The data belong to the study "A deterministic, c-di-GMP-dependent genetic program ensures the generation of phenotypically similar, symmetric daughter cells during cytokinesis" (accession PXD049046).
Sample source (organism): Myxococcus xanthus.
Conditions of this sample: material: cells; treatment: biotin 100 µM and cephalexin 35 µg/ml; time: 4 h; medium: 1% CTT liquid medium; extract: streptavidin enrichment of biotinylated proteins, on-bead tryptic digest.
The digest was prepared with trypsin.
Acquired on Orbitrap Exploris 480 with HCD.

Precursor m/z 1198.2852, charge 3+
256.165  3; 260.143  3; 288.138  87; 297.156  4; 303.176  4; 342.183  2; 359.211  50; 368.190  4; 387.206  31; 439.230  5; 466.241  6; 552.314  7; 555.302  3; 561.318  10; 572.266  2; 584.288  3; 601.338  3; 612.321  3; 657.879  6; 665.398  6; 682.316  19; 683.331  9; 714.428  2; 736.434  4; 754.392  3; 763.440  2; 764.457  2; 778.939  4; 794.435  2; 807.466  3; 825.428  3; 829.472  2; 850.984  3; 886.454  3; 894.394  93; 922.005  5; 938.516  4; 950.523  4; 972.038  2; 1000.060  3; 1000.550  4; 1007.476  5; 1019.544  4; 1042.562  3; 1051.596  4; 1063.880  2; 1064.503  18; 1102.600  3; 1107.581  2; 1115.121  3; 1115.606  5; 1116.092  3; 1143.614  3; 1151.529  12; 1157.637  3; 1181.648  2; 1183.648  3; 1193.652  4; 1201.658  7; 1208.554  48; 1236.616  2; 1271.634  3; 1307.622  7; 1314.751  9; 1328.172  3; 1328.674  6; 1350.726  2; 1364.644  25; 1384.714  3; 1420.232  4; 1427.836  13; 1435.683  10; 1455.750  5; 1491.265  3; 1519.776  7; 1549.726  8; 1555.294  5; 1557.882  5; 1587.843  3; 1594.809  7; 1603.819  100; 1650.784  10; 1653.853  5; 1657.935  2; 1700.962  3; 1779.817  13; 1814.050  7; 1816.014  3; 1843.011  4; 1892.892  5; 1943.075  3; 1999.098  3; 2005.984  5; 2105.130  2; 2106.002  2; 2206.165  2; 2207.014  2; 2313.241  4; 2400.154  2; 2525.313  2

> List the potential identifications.
VGMVPAGAAALIAAGHTVLIETNAGVGSGIPDSEYQR (confidence 99%)

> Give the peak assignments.
internal AAL (256.165); a3 (260.143); b3 (288.138); internal PAGA (297.156); y2 (303.176); a4 (359.211); internal PAGAA (368.190); b4 (387.206); internal PAGAAA (439.230); y3 (466.241); b6 (555.302); b7 (612.321); y5 (682.316); b9 (754.392); b18^2 (794.435); b10 (825.428); b19^2 (850.984); y7 (894.394); b11 (938.516); b21^2 (972.038); y8 (1007.476); b12 (1051.596); y9 (1064.503); b24^2 (1115.121); b25^2 (1143.614); y10 (1151.529); b14 (1193.652); y11 (1208.554); y25^2 (1271.634); y12 (1307.622); y26^2 (1328.172); y26^2 iso1 (1328.674); y13 (1364.644); y27^2 (1384.714); y28^2 (1420.232); y14 (1435.683); y29^2 (1455.750); y30^2 (1491.265); y31^2 (1519.776); y15 (1549.726); y32^2 (1555.294); b18 (1587.843); y33-H2O^2 (1594.809); y33^2 (1603.819); y16 (1650.784); b19 (1700.962); y17 (1779.817); b20 (1814.050); y18 (1892.892); b21 (1943.075); y19 (2005.984); y23 (2400.154)

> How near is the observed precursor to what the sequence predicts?
The calculated m/z is 1198.2858, so the error is -0.5 ppm.

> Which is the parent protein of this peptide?
Alanine dehydrogenase (aldA, O68519), residues 16 to 52.